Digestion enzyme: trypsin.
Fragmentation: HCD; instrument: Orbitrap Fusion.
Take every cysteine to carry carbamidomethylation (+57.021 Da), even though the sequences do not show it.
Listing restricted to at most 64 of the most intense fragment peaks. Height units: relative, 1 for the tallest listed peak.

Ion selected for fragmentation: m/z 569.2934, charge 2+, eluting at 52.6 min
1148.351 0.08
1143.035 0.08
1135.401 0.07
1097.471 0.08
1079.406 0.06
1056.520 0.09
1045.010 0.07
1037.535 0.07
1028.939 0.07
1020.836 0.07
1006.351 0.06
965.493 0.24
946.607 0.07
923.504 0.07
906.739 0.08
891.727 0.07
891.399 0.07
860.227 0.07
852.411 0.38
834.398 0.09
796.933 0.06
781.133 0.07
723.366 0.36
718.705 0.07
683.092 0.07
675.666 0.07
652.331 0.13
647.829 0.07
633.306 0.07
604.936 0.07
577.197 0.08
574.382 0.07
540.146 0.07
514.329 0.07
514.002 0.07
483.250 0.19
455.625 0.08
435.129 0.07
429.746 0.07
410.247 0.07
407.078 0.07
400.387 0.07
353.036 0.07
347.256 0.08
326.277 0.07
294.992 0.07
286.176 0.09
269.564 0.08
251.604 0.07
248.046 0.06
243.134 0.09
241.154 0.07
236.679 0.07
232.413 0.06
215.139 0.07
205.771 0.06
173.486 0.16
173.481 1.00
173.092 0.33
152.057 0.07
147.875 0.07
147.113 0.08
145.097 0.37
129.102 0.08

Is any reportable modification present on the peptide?
No reportable modification.

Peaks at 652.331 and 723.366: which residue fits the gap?
The gap amounts to 71.035; the matching residue is alanine (A) at residue mass 71.037.

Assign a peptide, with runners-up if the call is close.
TAIEAENYVK (99%)

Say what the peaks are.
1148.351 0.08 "?"
1143.035 0.08 "?"
1135.401 0.07 "?"
1097.471 0.08 "?"
1079.406 0.06 "?"
1056.520 0.09 "?"
1045.010 0.07 "?"
1037.535 0.07 "?"
1028.939 0.07 "?"
1020.836 0.07 "?"
1006.351 0.06 "?"
965.493 0.24 "y8"
946.607 0.07 "?"
923.504 0.07 "?"
906.739 0.08 "?"
891.727 0.07 "?"
891.399 0.07 "?"
860.227 0.07 "?"
852.411 0.38 "y7"
834.398 0.09 "y7-H2O"
796.933 0.06 "?"
781.133 0.07 "?"
723.366 0.36 "y6"
718.705 0.07 "?"
683.092 0.07 "?"
675.666 0.07 "?"
652.331 0.13 "y5"
647.829 0.07 "?"
633.306 0.07 "?"
604.936 0.07 "?"
577.197 0.08 "?"
574.382 0.07 "?"
540.146 0.07 "?"
514.329 0.07 "?"
514.002 0.07 "?"
483.250 0.19 "y8 2+"
455.625 0.08 "?"
435.129 0.07 "?"
429.746 0.07 "?"
410.247 0.07 "?"
407.078 0.07 "?"
400.387 0.07 "?"
353.036 0.07 "?"
347.256 0.08 "?"
326.277 0.07 "?"
294.992 0.07 "?"
286.176 0.09 "b3"
269.564 0.08 "?"
251.604 0.07 "?"
248.046 0.06 "?"
243.134 0.09 "?"
241.154 0.07 "?"
236.679 0.07 "?"
232.413 0.06 "?"
215.139 0.07 "?"
205.771 0.06 "?"
173.486 0.16 "?"
173.481 1.00 "?"
173.092 0.33 "b2"
152.057 0.07 "?"
147.875 0.07 "?"
147.113 0.08 "y1"
145.097 0.37 "a2"
129.102 0.08 "y1-H2O"

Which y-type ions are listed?
y1, y5, y6, y7 and y8.

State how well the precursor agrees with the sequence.
m/z calculated: 569.2930. Resulting error: +0.8 ppm.